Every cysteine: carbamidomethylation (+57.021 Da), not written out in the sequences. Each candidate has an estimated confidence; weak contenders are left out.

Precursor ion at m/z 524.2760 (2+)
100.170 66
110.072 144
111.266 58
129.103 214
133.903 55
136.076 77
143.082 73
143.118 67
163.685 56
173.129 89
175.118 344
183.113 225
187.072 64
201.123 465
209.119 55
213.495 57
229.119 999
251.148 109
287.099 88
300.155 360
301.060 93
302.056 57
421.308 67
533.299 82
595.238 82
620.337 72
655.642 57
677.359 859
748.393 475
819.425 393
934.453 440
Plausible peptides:
  IDAAGSGTVTR (99%)
Formula: C42H74N14O17
Cleavages seen: 7 of 10
Residues the ladder does not order: G7-T10
Explained peaks: 229.12 b2; 677.36 y7; 748.39 y8; 201.12 a2; 934.45 y10; 819.43 y9; 300.16 b3; 175.12 y1; 533.30 y5; 143.08 AA internal; 620.34 y6; 187.07 DA internal

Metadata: Source species: Oryza sativa. Conditions of this sample: material: etiolated seedlings; treatment: ethylene; dose: 10 μL/L; time: 8 h ethylene, 2-day-old seedlings; extract: GFP-Trap immunoprecipitation. The proteins were cleaved with trypsin. For these measurements the instrument was Q Exactive.